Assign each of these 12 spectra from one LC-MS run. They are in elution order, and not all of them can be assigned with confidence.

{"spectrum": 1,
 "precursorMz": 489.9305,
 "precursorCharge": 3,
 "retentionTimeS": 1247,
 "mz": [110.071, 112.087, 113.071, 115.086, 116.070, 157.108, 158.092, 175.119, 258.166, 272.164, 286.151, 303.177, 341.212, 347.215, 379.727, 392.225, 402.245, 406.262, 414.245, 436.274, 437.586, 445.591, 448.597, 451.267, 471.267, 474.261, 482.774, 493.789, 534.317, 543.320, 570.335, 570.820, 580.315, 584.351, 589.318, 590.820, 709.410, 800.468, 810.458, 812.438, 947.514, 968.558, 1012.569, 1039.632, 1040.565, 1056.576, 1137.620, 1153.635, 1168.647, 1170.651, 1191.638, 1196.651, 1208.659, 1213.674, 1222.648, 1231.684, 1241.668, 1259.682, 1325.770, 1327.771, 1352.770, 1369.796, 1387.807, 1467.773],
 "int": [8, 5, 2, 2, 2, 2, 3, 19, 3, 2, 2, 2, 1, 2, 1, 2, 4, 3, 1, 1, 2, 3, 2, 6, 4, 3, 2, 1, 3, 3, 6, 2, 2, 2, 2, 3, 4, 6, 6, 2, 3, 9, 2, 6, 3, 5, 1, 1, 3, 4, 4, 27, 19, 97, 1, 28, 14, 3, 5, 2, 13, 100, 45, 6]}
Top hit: (+304.21)-THTRVS(+79.97)VQR, confident, 99%
Monoisotopic mass: 1466.7680 Da
Bond coverage: 6 of 8
Assigned peaks:
175.119,y1
968.558,b6-H3PO4
110.071,immonium H
570.335,y5-H3PO4
1467.773,p
800.468,b4
112.087,immonium R-NH3
402.245,y3
471.267,y4-H3PO4
406.262,b1
158.092,y1-NH3
543.320,b2
534.317,b7-H3PO4++
272.164,b2++
303.177,y2
482.774,y8-H3PO4++
392.225,b4-NH3++
286.151,y2-NH3
157.108,y1-H2O
414.245,y7-H3PO4++

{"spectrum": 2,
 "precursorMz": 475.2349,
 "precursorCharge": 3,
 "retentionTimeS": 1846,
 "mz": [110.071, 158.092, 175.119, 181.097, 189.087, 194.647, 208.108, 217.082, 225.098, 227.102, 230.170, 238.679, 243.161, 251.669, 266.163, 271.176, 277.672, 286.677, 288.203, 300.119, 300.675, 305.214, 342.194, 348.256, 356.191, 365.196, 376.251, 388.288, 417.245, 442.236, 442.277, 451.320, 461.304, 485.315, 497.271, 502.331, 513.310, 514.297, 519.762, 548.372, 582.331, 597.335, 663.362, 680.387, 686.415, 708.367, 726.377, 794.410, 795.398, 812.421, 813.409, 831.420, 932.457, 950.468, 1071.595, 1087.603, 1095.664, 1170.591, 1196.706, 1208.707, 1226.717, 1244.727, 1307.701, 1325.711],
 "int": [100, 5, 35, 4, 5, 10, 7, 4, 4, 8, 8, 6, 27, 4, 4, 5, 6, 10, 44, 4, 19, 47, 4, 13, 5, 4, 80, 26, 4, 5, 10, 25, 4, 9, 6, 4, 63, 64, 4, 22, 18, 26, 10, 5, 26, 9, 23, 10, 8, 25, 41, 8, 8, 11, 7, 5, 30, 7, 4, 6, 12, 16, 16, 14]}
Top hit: (+304.21)-AHSET(+79.97)PEIR, confident, 99%
Monoisotopic mass: 1422.6829 Da
Bond coverage: 8 of 8
Assigned peaks:
110.071,immonium H
376.251,b1
514.297,y4
513.310,b2
305.214,whole tag
288.203,y2
813.409,y7-H3PO4
175.119,y1
597.335,y5-H3PO4
812.421,b5-H3PO4
726.377,y6-H3PO4
300.675,b3++
582.331,b3-H2O
348.256,a1
950.468,y8-H3PO4
485.315,a2
227.102,int. PE
497.271,y4-NH3
158.092,y1-NH3
271.176,y2-NH3
356.191,b4-H2O++
189.087,int. SE-CO
365.196,b4++
519.762,b7-H3PO4++
417.245,y3
225.098,int. HS
217.082,int. SE

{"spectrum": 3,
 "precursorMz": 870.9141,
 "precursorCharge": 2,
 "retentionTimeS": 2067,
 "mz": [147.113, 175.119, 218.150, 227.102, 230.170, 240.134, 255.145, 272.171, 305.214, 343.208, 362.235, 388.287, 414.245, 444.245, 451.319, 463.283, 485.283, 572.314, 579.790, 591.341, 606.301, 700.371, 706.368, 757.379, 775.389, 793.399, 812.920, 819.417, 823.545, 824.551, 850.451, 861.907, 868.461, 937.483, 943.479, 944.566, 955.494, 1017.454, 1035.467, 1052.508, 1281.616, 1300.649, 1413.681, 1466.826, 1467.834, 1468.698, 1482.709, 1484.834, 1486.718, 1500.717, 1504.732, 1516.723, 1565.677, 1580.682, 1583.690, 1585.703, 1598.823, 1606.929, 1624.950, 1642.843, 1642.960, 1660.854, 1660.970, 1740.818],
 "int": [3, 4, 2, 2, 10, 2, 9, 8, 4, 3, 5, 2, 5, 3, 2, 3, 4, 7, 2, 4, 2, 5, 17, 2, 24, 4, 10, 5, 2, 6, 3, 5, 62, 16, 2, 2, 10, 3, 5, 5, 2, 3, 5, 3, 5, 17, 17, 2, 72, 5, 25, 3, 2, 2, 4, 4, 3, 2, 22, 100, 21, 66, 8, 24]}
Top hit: (+304.21)-GTQDS(+79.97)PAQSAAAPR, confident, 99%
Monoisotopic mass: 1739.8164 Da
Bond coverage: 12 of 13
Assigned peaks:
868.461,y9
1740.818,p
775.389,b5-H3PO4
706.368,b4
937.483,y10-H3PO4
255.145,y2-NH3
272.171,y2
572.314,y6
1035.467,y10
861.907,p-H2O++
1052.508,y11-H3PO4
700.371,y7
362.235,b1
414.245,y4
591.341,b3
485.283,y5
305.214,whole tag
175.119,y1
1017.454,y10-H2O
343.208,y3
463.283,b2
1300.649,b11-H3PO4
850.451,y9-H2O
240.134,int. AAP
1281.616,y13-H3PO4
943.479,b7-H3PO4

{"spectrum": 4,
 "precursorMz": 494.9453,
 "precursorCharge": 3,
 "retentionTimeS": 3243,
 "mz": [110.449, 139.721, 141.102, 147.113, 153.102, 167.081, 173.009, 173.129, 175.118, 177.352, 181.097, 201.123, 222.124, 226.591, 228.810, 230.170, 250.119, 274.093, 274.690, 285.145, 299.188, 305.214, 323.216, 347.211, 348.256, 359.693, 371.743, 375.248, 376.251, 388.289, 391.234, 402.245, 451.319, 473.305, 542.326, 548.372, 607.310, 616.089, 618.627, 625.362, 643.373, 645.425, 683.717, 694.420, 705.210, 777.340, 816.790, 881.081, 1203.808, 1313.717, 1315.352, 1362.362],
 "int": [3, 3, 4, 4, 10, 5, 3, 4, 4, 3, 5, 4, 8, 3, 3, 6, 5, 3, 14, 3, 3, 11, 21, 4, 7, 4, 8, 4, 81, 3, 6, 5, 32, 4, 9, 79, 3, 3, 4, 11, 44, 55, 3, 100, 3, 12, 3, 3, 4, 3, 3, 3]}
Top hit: (+304.21)-APS(+79.97)TPPPK(+304.21), tentative, 50%; else (+304.21)-APST(+79.97)PPPK(+304.21), tentative, 45%
Too few site-determining ions to place the modification firmly.
Assigned peaks (first sequence):
376.251,b1
548.372,y2
645.425,y3
643.373,b4-H3PO4
451.319,y1
323.216,y3++
274.690,y2++
305.214,whole tag
542.326,b3-H3PO4
371.743,y4++
348.256,a1
473.305,b2

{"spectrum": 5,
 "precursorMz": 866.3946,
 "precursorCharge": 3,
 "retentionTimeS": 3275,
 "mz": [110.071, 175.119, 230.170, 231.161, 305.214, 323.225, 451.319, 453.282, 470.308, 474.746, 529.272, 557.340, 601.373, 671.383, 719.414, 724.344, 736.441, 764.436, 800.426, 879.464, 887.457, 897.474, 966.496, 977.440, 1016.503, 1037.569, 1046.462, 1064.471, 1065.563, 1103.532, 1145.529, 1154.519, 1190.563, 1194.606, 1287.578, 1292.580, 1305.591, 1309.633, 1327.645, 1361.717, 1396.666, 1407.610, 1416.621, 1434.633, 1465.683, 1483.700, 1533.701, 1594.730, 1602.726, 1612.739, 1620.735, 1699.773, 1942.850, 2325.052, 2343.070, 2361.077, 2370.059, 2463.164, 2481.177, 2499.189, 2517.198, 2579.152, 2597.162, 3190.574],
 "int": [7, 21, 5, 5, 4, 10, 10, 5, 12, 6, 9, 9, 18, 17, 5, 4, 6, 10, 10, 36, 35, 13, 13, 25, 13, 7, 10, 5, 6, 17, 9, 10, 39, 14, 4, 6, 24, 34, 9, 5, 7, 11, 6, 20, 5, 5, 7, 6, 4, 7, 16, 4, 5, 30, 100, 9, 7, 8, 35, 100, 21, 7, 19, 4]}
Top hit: (+304.21)-RAS(+79.97)YDSVEDSSESENSPVVR, confident, 99%
Monoisotopic mass: 2596.1615 Da
Bond coverage: 14 of 19
Assigned peaks:
1190.563,y11
879.464,b5-H3PO4
887.457,y8
1309.633,b9-H3PO4
977.440,b5
1305.591,y12
175.119,y1
1434.633,y13
2597.162,p
601.373,b3-H3PO4
671.383,y6
1103.532,y10
1620.735,y15
1194.606,b8-H3PO4
966.496,b6-H3PO4
1016.503,y9
470.308,y4
1407.610,b9
764.436,b4-H3PO4
1046.462,b6-H2O
800.426,y7
1145.529,b7-H2O
557.340,y5
1612.739,b12-H3PO4
1396.666,b10-H3PO4
1533.701,y14
1292.580,b8
1416.621,y13-H2O
1065.563,b7-H3PO4
231.161,b1++
1483.700,b11-H3PO4
1942.850,b15-H3PO4
453.282,y4-NH3
1064.471,b6
1287.578,y12-H2O
1602.726,y15-H2O
1699.773,b13-H3PO4
305.214,whole tag

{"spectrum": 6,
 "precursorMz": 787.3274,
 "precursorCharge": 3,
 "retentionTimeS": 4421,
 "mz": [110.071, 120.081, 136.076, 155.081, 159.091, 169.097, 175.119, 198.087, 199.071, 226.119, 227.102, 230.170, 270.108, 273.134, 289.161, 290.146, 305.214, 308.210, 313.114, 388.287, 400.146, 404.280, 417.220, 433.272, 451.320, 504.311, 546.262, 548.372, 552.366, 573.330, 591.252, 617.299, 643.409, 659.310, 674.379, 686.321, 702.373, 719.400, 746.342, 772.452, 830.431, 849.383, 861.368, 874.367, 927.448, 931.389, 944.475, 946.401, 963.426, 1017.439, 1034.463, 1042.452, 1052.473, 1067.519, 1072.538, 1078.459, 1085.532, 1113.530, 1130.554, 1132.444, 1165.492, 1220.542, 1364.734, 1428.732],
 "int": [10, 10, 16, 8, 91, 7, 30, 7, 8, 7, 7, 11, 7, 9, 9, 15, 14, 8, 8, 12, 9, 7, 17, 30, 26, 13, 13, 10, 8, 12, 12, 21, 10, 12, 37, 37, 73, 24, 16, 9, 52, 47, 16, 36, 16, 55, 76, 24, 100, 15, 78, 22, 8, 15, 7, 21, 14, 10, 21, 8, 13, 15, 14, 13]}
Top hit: (+304.21)-QAS(+79.97)EQNWANYS(+79.97)AEQNR, confident, 99%
Monoisotopic mass: 2358.9592 Da
Bond coverage: 9 of 15
Assigned peaks:
963.426,y8-H3PO4
159.091,immonium W
1034.463,y9-H3PO4
944.475,b6-H3PO4
702.373,b4-H3PO4
830.431,b5-H3PO4
849.383,y7-H3PO4
686.321,y6-H3PO4
433.272,b1
175.119,y1
1042.452,b6
1130.554,b7-H3PO4
617.299,y5
417.220,y3
136.076,immonium Y
1220.542,y10-H3PO4
305.214,whole tag
546.262,y4
504.311,b2
573.330,b3-H3PO4
289.161,y2
1132.444,y9

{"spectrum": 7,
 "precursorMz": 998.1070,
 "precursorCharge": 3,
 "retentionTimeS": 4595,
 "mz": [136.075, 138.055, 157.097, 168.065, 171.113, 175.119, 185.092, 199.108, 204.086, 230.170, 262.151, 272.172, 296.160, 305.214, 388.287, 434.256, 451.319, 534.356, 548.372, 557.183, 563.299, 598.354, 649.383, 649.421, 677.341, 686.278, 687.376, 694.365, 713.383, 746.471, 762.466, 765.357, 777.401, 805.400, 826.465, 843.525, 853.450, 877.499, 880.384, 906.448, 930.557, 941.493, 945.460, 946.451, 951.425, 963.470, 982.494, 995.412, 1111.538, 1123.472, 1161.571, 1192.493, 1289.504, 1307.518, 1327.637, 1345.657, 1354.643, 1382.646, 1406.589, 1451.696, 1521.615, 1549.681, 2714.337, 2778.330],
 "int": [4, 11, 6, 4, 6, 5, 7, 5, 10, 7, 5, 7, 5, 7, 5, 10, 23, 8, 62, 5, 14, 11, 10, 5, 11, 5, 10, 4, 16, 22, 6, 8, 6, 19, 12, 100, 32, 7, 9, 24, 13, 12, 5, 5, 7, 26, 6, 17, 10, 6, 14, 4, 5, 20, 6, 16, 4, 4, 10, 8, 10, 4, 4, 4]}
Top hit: (+304.21)-EENQTGPTTT(+79.97)PS(+79.97)DTQDLDM(+15.99)K(+304.21), tentative, 55%; else (+304.21)-EENQTGPTTT(+79.97)PSDT(+79.97)QDLDM(+15.99)K(+304.21), doubtful, 20%; else (+304.21)-EENQTGPTT(+79.97)TPS(+79.97)DTQDLDM(+15.99)K(+304.21), doubtful, 15%; else (+304.21)-EENQTGPTT(+79.97)TPSDT(+79.97)QDLDM(+15.99)K(+304.21), doubtful, 5%
Too few site-determining ions to place the modification firmly.
Assigned peaks (first sequence):
963.470,b6
906.448,b5
451.319,y1
805.400,b4
713.383,y3
1345.657,b10-H3PO4
1161.571,b8
563.299,b2
941.493,y5
826.465,y4
677.341,b3
598.354,y2
434.256,b1
649.383,y3-CH4SO
1451.696,y10-H3PO4
534.356,y2-CH4SO
305.214,whole tag
877.499,y5-CH4SO
762.466,y4-CH4SO
777.401,a4
946.451,b6-NH3
945.460,b6-H2O
1549.681,y10
1354.643,y9-H3PO4

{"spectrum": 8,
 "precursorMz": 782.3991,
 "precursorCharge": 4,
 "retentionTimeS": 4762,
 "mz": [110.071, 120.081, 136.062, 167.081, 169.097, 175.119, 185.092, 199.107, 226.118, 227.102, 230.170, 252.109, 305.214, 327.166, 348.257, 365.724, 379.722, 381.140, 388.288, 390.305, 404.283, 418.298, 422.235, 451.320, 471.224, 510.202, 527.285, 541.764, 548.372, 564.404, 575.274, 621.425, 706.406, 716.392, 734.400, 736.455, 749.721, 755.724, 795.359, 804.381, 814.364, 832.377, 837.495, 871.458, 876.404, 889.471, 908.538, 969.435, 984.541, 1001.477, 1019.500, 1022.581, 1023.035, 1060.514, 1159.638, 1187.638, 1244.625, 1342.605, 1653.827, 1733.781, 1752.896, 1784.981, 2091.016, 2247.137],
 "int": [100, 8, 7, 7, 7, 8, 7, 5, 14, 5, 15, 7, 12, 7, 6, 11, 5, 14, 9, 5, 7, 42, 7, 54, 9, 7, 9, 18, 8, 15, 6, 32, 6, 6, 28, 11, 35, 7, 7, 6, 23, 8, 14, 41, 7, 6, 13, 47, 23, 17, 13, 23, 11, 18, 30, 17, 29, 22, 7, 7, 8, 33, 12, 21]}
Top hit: (+304.21)-SSS(+79.97)SVHLMEPQTTVVHNATDGIK(+304.21), tentative, 45%; else (+304.21)-SS(+79.97)SSVHLMEPQTTVVHNATDGIK(+304.21), doubtful, 35%; else (+304.21)-S(+79.97)SSSVHLMEPQTTVVHNATDGIK(+304.21), doubtful, 10%; else (+304.21)-SSSS(+79.97)VHLMEPQTTVVHNATDGIK(+304.21), doubtful, 5%
Too few site-determining ions to place the modification firmly.
Assigned peaks (first sequence):
110.071,immonium H
451.320,y1
969.435,b6
871.458,b6-H3PO4
1784.981,y14
621.425,y3
1159.638,y8
1244.625,b9-H3PO4
734.400,b5-H3PO4
1022.581,y7
814.364,b5-H2O
984.541,b7-H3PO4
1342.605,b9
541.764,b7++
564.404,y2
226.118,int. PQ
837.495,y5
908.538,y6
305.214,whole tag
1023.035,y16++
736.455,y4
471.224,int. LMEP
527.285,int. PQTTV
832.377,b5
327.166,int. PQT
252.109,int. HN
876.404,b13-H2O++
804.381,a5
199.107,int. EP-CO
227.102,int. EP

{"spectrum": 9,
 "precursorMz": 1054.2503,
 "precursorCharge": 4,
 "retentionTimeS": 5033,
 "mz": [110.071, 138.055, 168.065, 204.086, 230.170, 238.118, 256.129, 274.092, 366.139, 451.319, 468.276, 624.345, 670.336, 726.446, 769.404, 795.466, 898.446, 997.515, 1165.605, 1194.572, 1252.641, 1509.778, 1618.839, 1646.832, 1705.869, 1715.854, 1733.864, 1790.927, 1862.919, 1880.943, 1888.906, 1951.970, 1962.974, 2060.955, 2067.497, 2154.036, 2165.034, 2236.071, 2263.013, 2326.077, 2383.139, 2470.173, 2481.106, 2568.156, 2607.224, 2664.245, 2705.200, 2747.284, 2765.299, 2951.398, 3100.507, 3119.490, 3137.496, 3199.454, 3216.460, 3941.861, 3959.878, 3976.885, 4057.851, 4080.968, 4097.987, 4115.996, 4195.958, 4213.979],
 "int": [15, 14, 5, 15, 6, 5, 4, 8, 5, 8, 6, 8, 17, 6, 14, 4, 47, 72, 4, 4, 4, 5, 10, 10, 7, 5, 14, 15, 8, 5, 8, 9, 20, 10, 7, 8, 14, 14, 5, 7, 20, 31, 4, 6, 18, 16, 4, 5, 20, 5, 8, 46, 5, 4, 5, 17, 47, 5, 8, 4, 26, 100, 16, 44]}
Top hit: (+304.21)-YSDVEVPASVTGHSFASDGDSGTC(+57.02)SPLRHS(+79.97)FQK(+304.21), leaning, 75%; else (+304.21)-YSDVEVPASVTGHSFASDGDSGTC(+57.02)S(+79.97)PLRHSFQK(+304.21), doubtful, 10%; else (+304.21)-YSDVEVPASVTGHSFASDGDS(+79.97)GTC(+57.02)SPLRHSFQK(+304.21), doubtful, 10%
Too few site-determining ions to place the modification firmly.
Assigned peaks (first sequence):
997.515,b6
898.446,b5
3119.490,y27-H3PO4
4213.979,p
1962.974,y15-H3PO4
2383.139,y19-H3PO4
2765.299,y23-H3PO4
2607.224,y21-H3PO4
670.336,b3
2664.245,y22-H3PO4
110.071,immonium H
1790.927,y13-H3PO4
2165.034,y17-H3PO4
2236.071,y18-H3PO4
769.404,b4
1733.864,b14
1646.832,b13
2060.955,y15
1618.839,a13
1951.970,b16
451.319,y1
1862.919,b15-H2O
1888.906,y13
2154.036,b18
2326.077,b20
1705.869,a14
726.446,y3
2568.156,y20
468.276,b1
2951.398,y25-H3PO4
2263.013,y17
1715.854,b14-H2O
1880.943,b15
238.118,int. PAS-H2O
1509.778,b12
256.129,int. PAS
2705.200,y21
2481.106,y19
795.466,y4-H3PO4
1165.605,b8
3199.454,y27-H2O
1252.641,b9

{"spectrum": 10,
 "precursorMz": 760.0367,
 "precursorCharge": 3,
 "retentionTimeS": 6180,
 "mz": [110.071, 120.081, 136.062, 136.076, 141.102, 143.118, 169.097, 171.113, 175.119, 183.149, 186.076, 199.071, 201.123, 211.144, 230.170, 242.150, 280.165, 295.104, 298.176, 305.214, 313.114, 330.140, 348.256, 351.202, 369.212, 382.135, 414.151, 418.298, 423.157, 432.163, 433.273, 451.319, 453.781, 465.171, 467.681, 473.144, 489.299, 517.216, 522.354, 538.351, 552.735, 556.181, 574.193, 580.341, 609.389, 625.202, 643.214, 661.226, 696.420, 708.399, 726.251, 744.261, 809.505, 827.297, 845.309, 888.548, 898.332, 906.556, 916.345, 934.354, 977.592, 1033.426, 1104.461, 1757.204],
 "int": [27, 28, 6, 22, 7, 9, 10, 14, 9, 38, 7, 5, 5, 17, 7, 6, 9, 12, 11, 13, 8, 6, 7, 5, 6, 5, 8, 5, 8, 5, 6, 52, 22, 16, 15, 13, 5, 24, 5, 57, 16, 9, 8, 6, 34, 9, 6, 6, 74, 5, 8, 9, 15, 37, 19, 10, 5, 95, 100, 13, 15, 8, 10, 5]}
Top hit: (+42.01)-S(+79.97)SNC(+57.02)TSTTAVAVAPLSASK(+304.21), leaning, 75%; else (+42.01)-SS(+79.97)NC(+57.02)TSTTAVAVAPLSASK(+304.21), doubtful, 25%
Too few site-determining ions to place the modification firmly.
Assigned peaks (first sequence):
906.556,y6
696.420,y4
538.351,y2
451.319,y1
183.149,int. PL-CO
609.389,y3
453.781,y6++
211.144,int. PL
977.592,y7
809.505,y5
171.113,int. AV
473.144,b4-H3PO4
934.354,b9-H3PO4
305.214,whole tag
298.176,int. PLS
888.548,y6-H2O
1104.461,b11-H3PO4
169.097,int. AP
143.118,int. AV-CO
280.165,int. PLS-H2O
313.114,b3-H3PO4
1033.426,b10-H3PO4
574.193,b5-H3PO4
141.102,int. AP-CO
661.226,b6-H3PO4
242.150,int. AVA
369.212,int. APLS
201.123,int. LS
489.299,y7++
199.071,b2-H3PO4

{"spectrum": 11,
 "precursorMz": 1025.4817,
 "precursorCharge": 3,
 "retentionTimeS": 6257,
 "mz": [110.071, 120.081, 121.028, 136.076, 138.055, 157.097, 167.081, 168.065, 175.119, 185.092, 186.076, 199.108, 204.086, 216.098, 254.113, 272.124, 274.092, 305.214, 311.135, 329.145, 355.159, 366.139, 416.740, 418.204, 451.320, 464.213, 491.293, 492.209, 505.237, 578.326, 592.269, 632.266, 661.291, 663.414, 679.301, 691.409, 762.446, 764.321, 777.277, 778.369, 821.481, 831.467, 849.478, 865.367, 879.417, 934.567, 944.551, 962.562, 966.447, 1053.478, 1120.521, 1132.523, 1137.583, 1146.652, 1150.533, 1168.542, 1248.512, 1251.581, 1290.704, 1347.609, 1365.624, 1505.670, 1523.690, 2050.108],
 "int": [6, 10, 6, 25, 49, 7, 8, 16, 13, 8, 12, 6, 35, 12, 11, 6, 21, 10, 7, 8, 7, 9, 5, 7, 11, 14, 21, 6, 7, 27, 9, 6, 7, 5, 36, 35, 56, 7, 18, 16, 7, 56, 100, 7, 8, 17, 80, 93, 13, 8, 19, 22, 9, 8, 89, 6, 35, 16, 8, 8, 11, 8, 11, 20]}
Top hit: (+304.21)-WSLASLPSSGYGTNTPSSTVSSSSSS(+79.97)R, doubtful, 35%; else (+304.21)-WSLASLPSSGYGTNTPSSTVSSSS(+79.97)SSR, doubtful, 35%; else (+304.21)-WSLASLPSSGYGTNTPSSTVSSSSS(+79.97)SR, doubtful, 20%; else (+304.21)-WSLASLPSSGYGTNTPSSTVSSS(+79.97)SSSR, doubtful, 5%
Too few site-determining ions to place the modification firmly.
Assigned peaks (first sequence):
849.478,b5
962.562,b6
1150.533,y12-H3PO4
944.551,b6-H2O
762.446,b4
831.467,b5-H2O
679.301,y7-H3PO4
691.409,b3
1248.512,y12
578.326,b2
136.076,immonium Y
491.293,b1
777.277,y7
934.567,a6
778.369,y8-H3PO4
1251.581,y13-H3PO4
175.119,y1
966.447,y10-H3PO4
216.098,int. TN
254.113,int. PSS-H2O
1523.690,y16-H3PO4
1365.624,y14-H3PO4
305.214,whole tag
592.269,y6-H3PO4
879.417,y9-H3PO4
167.081,int. PS-H2O
1053.478,y11-H3PO4
329.145,int. PSSG
185.092,int. PS
1290.704,b10
1146.652,b8
821.481,a5
505.237,y5-H3PO4
157.097,int. PS-CO
418.204,y4-H3PO4
272.124,int. PSS
492.209,int. PSSGY
199.108,int. TP
663.414,a3

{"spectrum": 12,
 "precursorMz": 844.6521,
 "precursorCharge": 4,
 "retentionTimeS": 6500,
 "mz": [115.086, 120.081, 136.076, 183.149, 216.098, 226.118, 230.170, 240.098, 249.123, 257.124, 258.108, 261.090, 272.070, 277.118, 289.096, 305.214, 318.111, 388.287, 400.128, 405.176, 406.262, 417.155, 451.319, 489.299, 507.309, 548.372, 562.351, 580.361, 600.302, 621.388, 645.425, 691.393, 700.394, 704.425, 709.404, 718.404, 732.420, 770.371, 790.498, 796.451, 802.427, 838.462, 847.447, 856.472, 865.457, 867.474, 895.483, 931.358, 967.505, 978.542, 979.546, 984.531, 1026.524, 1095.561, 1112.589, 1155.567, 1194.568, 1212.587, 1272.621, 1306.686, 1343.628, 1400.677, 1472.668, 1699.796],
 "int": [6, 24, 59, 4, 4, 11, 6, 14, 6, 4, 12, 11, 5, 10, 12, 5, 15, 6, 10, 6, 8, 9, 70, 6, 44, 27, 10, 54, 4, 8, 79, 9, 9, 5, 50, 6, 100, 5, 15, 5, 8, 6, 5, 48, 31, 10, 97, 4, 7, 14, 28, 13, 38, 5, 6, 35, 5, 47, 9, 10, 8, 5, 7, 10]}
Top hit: (+304.21)-TTPQYMEGMEQVFEQC(+57.02)QQFEEK(+304.21), confident, 99%
Monoisotopic mass: 3374.5754 Da
Bond coverage: 18 of 21
Assigned peaks:
732.420,b4
895.483,b5
451.319,y1
136.076,immonium Y
580.361,y2
709.404,y3
856.472,y4
1212.587,b8
507.309,b2
1026.524,b6
1155.567,b7
120.081,immonium F
318.111,int. MEG
240.098,int. EQ-H2O
984.531,y5
258.108,int. EQ
289.096,int. QC(+57.02)
261.090,int. ME
226.118,int. PQ
562.351,y2-H2O
1699.796,b12
277.118,int. FE
691.393,y3-H2O
1272.621,y7
417.155,int. QC(+57.02)Q
1343.628,b9
406.262,b1
1472.668,b10
967.505,y5-NH3
489.299,b2-H2O
1112.589,y6
249.123,int. FE-CO
405.176,int. FEQ
838.462,y4-H2O
305.214,whole tag
1194.568,b8-H2O
704.425,a4
1400.677,y8
1095.561,y6-NH3
257.124,int. QQ

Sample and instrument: The sample material stems from Rattus norvegicus. The sample: material: hippocampus; time: young adult (8 weeks old at start); extract: phosphopeptide enrichment; tmt mix: ethanol gavage and water gavage rats; fraction: 3. For digestion, trypsin was used. MS/MS acquired on Q Exactive HF.